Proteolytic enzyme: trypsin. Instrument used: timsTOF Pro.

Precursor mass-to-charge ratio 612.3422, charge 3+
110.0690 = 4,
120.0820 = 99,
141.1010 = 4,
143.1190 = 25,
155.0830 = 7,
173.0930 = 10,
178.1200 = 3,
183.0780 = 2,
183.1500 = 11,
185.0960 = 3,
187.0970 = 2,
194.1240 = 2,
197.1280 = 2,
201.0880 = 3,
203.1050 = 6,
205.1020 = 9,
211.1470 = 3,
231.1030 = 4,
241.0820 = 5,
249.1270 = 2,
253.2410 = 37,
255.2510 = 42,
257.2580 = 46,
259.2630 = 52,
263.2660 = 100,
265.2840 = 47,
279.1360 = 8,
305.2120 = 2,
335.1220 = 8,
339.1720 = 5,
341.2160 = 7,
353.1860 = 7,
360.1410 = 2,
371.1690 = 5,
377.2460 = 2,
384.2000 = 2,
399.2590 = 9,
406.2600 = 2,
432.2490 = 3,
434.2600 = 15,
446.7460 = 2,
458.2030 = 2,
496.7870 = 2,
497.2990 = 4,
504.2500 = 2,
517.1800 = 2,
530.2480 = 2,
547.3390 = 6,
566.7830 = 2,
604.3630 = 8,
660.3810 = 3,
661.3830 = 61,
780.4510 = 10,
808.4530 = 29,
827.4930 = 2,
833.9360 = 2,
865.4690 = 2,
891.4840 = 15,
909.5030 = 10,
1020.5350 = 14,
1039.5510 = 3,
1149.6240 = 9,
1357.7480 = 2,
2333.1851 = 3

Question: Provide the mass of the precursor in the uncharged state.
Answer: With 1.00728 as the proton mass, (m/z − 1.00728) × 3 = 1834.005 Da.

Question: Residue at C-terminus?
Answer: Leucine or isoleucine (L/I)

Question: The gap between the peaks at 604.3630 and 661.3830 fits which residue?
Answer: The spacing of 57.0200 matches glycine (G), whose residue mass is 57.0215.

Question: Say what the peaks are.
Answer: 399.26 = y4 | 434.26 = b1 +(tmtpro)-E | 547.34 = b2 +L | 604.36 = b3 +G | 661.38 = b4 +G | 808.45 = b5 +F | 909.50 = b6 +T | 891.48 = b6-H2O | 1020.54 = b7-H2O | 406.26 = a1 | 360.14 = TEE internal | 120.08 = imm. F | 305.21 = cleaved tag

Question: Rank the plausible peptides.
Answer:
1) (tmtpro)-ELGGFTEEAVVPLGL: 99%

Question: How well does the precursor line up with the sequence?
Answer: Calculated m/z: 612.3422; error: -0.1 ppm.